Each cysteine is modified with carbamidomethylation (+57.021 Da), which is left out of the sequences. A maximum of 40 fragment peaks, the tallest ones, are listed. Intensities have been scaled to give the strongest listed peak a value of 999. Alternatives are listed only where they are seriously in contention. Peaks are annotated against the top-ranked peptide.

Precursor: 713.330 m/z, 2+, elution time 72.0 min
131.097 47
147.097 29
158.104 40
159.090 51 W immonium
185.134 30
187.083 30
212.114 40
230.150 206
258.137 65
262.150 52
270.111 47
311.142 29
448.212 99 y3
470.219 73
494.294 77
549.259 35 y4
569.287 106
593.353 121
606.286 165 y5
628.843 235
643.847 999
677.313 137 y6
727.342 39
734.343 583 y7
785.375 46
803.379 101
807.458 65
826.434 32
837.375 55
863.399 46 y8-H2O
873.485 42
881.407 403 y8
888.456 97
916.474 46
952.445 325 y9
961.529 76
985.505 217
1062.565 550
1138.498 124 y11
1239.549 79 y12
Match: VSTGEAFGAGTWDK, probability 99%
Modifications: none | Chemical formula: C63H92N16O22 | Monoisotopic mass: 1424.6572 Da | Share of listed intensity explained: 36% | Cleavages seen: 9 of 13 | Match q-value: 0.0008 | Protein match: Polyunsaturated fatty acid lipoxygenase ALOX15B (ALOX15B, O15296) | Order taken from the database: V1-S2, G4-E5, W12-K14

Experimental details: The origin of the sample is Homo sapiens. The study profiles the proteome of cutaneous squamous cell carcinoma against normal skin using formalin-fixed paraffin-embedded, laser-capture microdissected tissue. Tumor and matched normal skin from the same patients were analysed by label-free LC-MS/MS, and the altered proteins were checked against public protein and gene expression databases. Recorded for this sample: material: skin tissue, formalin-fixed paraffin-embedded, laser-capture microdissected; clinical group: cutaneous squamous cell carcinoma tumor. Digestion of the proteins employed trypsin. Recorded on LTQ Orbitrap.